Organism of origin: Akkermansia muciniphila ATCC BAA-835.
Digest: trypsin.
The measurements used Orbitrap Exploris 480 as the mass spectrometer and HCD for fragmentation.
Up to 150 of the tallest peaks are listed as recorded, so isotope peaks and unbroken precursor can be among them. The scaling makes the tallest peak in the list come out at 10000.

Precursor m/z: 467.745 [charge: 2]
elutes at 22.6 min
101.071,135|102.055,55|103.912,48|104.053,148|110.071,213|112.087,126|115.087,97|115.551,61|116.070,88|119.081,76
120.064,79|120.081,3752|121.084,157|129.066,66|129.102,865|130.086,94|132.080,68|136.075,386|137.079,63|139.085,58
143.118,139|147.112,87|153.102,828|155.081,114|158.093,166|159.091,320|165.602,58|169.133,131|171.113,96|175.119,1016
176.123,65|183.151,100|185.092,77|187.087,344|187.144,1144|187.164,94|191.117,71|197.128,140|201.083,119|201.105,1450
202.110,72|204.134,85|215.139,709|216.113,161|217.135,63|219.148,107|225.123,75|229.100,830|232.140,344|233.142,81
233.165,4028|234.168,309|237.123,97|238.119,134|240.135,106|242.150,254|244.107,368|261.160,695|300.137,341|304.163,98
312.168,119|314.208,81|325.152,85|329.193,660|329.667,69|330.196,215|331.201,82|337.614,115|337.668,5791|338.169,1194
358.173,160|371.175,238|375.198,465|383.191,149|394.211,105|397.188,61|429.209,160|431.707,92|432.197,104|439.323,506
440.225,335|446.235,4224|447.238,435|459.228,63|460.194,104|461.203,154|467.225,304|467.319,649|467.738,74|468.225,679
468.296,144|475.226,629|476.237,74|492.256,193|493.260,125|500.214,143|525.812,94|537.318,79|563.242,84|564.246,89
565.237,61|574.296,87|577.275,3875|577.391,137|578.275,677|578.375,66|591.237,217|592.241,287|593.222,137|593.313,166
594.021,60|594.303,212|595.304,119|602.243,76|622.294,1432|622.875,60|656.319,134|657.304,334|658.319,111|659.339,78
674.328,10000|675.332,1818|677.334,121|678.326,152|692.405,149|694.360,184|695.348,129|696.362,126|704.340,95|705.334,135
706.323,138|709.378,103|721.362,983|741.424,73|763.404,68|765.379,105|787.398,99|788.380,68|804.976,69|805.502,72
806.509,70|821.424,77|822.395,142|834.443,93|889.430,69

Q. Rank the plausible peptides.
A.
1. FLPMAAER 0.99

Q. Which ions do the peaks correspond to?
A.
175.12: y1
304.16: y2
375.20: y3
446.24: y4
577.28: y5
674.33: y6
337.67: y6(2+)
394.21: y7(2+)
261.16: b2
158.09: y1-NH3
358.17: y3-NH3
429.21: y4-NH3
656.32: y6-H2O
657.30: y6-NH3
233.17: a2
459.23: prec-NH3(2+)
201.11: internal PM-CO
229.10: internal PM
300.14: internal PMA
371.18: internal PMAA
500.21: internal PMAAE
102.06: imm E
104.05: imm M
112.09: imm R-NH3
120.08: imm F
121.08: imm F isotope
176.12: y1 isotope
202.11: internal PM-CO isotope
234.17: a2 isotope
338.17: y6(2+) isotope
447.24: y4 isotope
578.28: y5 isotope
675.33: y6 isotope
Probable second peptide in the scan: DRGMMLTTYPGR, charge 3, m/z 466.56; its peaks: y2 232.14, y3 329.19, b4 460.19, y4 492.26, b5 591.24